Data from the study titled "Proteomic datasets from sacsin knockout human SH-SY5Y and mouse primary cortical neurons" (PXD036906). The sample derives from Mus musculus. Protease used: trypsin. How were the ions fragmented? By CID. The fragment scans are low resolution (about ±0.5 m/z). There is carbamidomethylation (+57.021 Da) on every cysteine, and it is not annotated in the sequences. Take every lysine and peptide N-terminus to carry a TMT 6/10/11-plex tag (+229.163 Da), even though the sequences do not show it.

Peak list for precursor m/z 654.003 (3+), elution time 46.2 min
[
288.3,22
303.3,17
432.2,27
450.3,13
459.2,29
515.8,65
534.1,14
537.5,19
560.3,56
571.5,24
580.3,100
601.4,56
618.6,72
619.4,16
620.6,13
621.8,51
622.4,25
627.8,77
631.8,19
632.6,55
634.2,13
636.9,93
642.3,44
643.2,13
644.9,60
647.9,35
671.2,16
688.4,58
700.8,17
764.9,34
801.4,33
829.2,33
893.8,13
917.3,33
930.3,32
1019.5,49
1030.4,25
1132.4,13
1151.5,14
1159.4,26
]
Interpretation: TQQTNDIELQQEQR (confidence 0.99)
Formula: C77[13C]4H135N24[15N]O31; Calculated monoisotopic mass: 1958.9860 Da; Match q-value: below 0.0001; Protein's organism: Mus musculus; Observed mass: 1958.987 Da; Stretches of unproven order: T1-Q2, Q3-D6, L9-Q10
Annotation:
[
288.3,22 = ?
303.3,17 = y2+ or a1+
432.2,27 = y3+
450.3,13 = ?
459.2,29 = b2+
515.8,65 = b7++
534.1,14 = ?
537.5,19 = ?
560.3,56 = y4+
571.5,24 = ?
580.3,100 = ?
601.4,56 = ?
618.6,72 = ?
619.4,16 = ?
620.6,13 = ?
621.8,51 = ?
622.4,25 = ?
627.8,77 = b9-H2O++ or y10-H2O++
631.8,19 = ?
632.6,55 = ?
634.2,13 = ?
636.9,93 = y10++ or b9++
642.3,44 = ?
643.2,13 = ?
644.9,60 = ?
647.9,35 = precursor-H2O+++
671.2,16 = y5-NH3+ or b4-NH3+
688.4,58 = b4+ or y5+
700.8,17 = b10++
764.9,34 = b11++
801.4,33 = y6+
829.2,33 = b12++
893.8,13 = b13++
917.3,33 = b6+
930.3,32 = y7+
1019.5,49 = ?
1030.4,25 = b7+
1132.4,13 = ?
1151.5,14 = ?
1159.4,26 = b8+
]